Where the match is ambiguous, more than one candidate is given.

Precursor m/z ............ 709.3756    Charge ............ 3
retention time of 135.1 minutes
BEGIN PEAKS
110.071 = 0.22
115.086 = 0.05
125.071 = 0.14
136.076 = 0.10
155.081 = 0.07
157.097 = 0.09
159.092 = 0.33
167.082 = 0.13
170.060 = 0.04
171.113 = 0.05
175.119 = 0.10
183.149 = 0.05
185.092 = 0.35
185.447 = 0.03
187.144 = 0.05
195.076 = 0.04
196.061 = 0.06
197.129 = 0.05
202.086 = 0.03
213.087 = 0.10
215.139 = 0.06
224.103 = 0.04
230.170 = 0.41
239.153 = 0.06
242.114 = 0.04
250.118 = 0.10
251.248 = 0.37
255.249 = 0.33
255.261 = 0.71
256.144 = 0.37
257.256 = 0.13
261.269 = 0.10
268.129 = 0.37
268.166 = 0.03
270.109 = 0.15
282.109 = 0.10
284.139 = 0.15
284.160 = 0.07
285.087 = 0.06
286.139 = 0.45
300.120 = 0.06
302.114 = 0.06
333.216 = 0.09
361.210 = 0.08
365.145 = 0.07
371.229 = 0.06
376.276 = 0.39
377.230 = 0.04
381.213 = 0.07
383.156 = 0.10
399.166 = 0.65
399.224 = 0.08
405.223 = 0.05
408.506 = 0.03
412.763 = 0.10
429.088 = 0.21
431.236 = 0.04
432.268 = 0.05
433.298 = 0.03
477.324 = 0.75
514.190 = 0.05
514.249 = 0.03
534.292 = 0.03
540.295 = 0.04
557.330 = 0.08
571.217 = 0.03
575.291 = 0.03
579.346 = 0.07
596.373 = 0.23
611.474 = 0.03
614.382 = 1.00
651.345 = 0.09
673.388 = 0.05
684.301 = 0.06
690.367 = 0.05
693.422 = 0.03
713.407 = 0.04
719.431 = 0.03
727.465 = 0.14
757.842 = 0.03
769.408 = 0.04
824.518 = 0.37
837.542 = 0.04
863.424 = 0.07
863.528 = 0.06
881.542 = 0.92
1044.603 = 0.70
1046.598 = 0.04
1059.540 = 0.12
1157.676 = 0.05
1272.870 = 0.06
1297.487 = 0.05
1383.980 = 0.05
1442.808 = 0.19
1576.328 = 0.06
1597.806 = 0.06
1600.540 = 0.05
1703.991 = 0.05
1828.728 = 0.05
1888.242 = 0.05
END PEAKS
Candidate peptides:
  IGDPWDPSTLYGPLHTK(+229.16) [0.99]
Chemical formula: C96[13C]4H149N22[15N]O28
Calculated monoisotopic mass: 2125.1047 Da
Mass error: +0.1 ppm
Explained intensity: 67%
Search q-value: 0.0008
Protein match: Alpha-aminoadipic semialdehyde dehydrogenase (A0A3Q2CLA6)
Residues the ladder does not order: I1-G2, P4-D6, S8-T9
Matched peaks: 110.07 imm. H | 136.08 imm. Y | 155.08 GP internal | 157.10 PS-CO internal | 159.09 imm. W | 167.08 PS-H2O internal | 171.11 b2 | 185.09 PS internal | 187.14 TL-CO internal | 197.13 TL-H2O internal | 213.09 DP internal | 215.14 TL internal | 230.17 intact tag | 256.14 PW-CO internal | 268.13 b3-H2O | 268.17 GPL internal | 270.11 GDP internal | 282.11 DPS-H2O internal | 284.14 PW internal | 286.14 b3 | 300.12 DPS internal | 302.11 WD internal | 376.28 y1 | 399.17 DPW internal | 399.22 PSTL internal | 405.22 GPLH internal | 412.76 y5++ | 432.27 y6-H2O++ | 477.32 y2 | 514.19 DPWD internal | 579.35 y8++ | 596.37 y3-H2O | 614.38 y3 | 673.39 y10++ | 684.30 b6 | 713.41 y11-NH3++ | 727.47 y4 | 824.52 y5 | 863.53 y6-H2O | 881.54 y6 | 1044.60 y7 | 1442.81 y11

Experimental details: Organism of origin: Cyprinodon variegatus. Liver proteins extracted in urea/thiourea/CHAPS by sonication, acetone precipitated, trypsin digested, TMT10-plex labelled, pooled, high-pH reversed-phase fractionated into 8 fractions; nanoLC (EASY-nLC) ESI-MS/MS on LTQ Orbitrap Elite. Recorded for this sample: run type: fraction series; material: liver; sex: male; TMT mix: 5 ethinyl estradiol 100 ng/L pools and 5 solvent control (DMSO) pools; time: 7 days exposure. Proteins were digested with trypsin. Measurements were performed with LTQ Orbitrap Elite as the instrument.